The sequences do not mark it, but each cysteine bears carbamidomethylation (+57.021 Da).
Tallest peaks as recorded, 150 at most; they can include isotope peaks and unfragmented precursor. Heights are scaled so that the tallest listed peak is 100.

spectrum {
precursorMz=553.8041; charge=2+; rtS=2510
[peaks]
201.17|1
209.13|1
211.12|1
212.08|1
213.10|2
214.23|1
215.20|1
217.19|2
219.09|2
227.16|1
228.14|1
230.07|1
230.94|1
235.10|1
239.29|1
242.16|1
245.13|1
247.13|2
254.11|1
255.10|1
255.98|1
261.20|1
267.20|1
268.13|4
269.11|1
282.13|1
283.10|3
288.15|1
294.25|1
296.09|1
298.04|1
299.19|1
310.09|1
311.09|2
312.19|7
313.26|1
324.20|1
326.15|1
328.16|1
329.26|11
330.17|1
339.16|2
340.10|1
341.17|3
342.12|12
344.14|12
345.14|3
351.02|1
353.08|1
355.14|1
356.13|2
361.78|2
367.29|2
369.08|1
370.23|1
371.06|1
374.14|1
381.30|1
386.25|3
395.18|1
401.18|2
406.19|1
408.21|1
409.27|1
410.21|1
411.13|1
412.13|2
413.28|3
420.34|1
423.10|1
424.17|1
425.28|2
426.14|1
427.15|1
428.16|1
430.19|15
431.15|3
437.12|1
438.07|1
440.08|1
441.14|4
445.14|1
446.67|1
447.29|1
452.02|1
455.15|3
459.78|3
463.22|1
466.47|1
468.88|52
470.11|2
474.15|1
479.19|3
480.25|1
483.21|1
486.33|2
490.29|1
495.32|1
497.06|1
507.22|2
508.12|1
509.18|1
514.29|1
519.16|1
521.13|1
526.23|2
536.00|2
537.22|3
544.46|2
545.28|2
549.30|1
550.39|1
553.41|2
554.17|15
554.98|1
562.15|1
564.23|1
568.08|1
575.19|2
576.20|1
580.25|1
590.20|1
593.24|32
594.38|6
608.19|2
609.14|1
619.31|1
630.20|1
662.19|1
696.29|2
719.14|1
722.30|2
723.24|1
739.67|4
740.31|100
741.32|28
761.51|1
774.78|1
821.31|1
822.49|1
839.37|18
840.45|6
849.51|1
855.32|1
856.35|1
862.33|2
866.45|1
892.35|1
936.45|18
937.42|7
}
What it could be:
1) GIPVFYTPGR [99%]
Modifications: none
Calculated mass: 1105.5920 Da
Precursor mass error: +1.5 ppm
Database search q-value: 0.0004
Organism: Bacillus subtilis
Order taken from the database: G1-I2, P8-R10
Assignments: 740.31 (y(6)+), 468.88 (y(8)++), 593.24 (y(5)+), 741.32 (y(6)+ isotope), 936.45 (y(8)+), 839.37 (y(7)+), 430.19 (y(4)+), 329.26 (y(3)+), 312.19 (y(3)-NH3+), 937.42 (y(8)+ isotope), 594.38 (y(5)+ isotope), 840.45 (y(7)+ isotope), 268.13 (b(3)+), 431.15 (y(4)+ isotope), 722.30 (y(6)-H2O+), 311.09 (y(3)-H2O+), 723.24 (y(6)-H2O+ isotope)

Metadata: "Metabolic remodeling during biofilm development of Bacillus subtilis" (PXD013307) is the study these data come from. The sample was sourced from Bacillus subtilis subsp. subtilis NCIB 3610 = ATCC 6051 = DSM 10. Conditions of this sample: strain: NCIB 3610; material: pellicle biofilm cells; time: 28 h. Digestion enzyme: trypsin. Fragmentation method: HCD. Expect fragment mass errors of up to 0.5 m/z.